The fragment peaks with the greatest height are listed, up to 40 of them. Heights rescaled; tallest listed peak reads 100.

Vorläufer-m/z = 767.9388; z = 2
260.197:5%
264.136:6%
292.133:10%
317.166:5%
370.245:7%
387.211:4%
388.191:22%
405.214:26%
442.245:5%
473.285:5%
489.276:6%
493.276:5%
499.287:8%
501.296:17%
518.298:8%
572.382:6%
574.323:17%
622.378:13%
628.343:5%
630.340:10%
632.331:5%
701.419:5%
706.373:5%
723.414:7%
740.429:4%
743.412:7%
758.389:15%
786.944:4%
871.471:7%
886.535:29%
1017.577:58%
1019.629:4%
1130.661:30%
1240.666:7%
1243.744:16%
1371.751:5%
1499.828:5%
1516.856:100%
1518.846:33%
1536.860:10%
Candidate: QYLIMGKEALQIK (very strong)
Theoretical neutral mass: 1533.8589 Da
Share of listed intensity explained: 45%
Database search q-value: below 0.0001
From protein: Complement C5 (C5, P01031)
Observed mass: 1533.863 Da
Order taken from the database: Q1-Y2, G6-K7, A9-Q11, I12-K13
Annotated peaks: 260.20 is y2 | 264.14 is a2 | 292.13 is b2 | 317.17 is int. MGK | 370.25 is y3-H2O | 388.19 is b3-NH3 | 405.21 is b3 | 518.30 is b4 | 572.38 is y5 | 622.38 is y11++ | 701.42 is y6 | 886.54 is y8 | 1017.58 is y9 | 1130.66 is y10 | 1243.74 is y11

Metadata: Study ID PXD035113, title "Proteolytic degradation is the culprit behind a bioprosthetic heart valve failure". The specimen is from Homo sapiens. Leaflet tissue homogenised in T-PER with protease inhibitors, acetone precipitation, urea, DTT/iodoacetamide, trypsin digestion, C18 ZipTip desalting; nanoUHPLC C18 (Bruker Fifteen column), timsTOF Pro DDA-PASEF, positive mode. Proteins were proteolysed with trypsin.